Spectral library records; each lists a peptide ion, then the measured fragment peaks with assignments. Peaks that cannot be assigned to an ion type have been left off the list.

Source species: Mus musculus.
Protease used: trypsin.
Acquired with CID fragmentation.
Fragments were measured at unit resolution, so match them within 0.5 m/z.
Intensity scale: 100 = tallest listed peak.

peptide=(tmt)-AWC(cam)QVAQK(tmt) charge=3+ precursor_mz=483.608
252.71	7	y2++
288.27	19	y3++
337.70	4	y4++
376.19	24	y1+
377.16	4	y1+ iso1
388.23	14	b4++
437.78	95	b5++
473.32	100	b6++
477.50	10	p-H2O+++
504.19	42	y2+
505.20	7	y2+ iso1
537.24	13	b7++
558.17	4	y3-NH3+
575.15	40	y3+
576.16	9	y3+ iso1
674.19	3	y4+
775.13	10	b4+
776.31	4	b4+ iso1
874.29	11	b5+
945.22	3	b6+
Estimated probability: 0.99

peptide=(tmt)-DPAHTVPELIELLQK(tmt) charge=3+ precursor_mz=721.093
376.19	48	y1+
504.25	55	y2+
505.19	9	y2+ iso1
513.19	9	b3+
595.26	18	b9++
617.21	28	y3+
651.77	25	b10++
656.33	36	y9++
706.04	16	y10++
714.99	10	p-H2O+++
730.29	10	y4+
772.87	100	b12++
829.46	99	b13++
850.17	26	b6+
859.25	11	y5+
893.36	92	b14++
1311.49	10	y9+
Estimated probability: 0.99

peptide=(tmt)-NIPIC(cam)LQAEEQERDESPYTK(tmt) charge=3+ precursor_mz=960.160
344.17	10	b1+
429.28	7	a2+
457.21	13	b2+
458.18	3	b2+ iso1
612.90	8	y8++
737.27	10	y4+
738.30	3	y4+ iso1
741.12	3	y10++
806.14	11	y11++
824.27	11	y5+
825.33	4	y5+ iso1
940.31	3	b6+
953.29	4	y6+
1027.99	20	b15++
1071.71	6	b16++
1211.96	100	y18++
Estimated probability: 0.99

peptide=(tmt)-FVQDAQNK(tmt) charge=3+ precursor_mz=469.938
245.73	6	y2++
309.74	46	y3++
345.44	6	y4++
360.41	16	b4++
376.26	34	y1+
395.80	93	b5++
450.62	8	b6-H2O++
459.75	37	b6++
464.07	100	p-H2O+++
490.26	62	y2+
491.36	11	y2+ iso1
601.25	8	y3-NH3+
604.26	13	b3+
618.36	21	y3+
719.47	24	b4+
790.31	30	b5+
791.23	8	b5+ iso1
Estimated probability: 0.99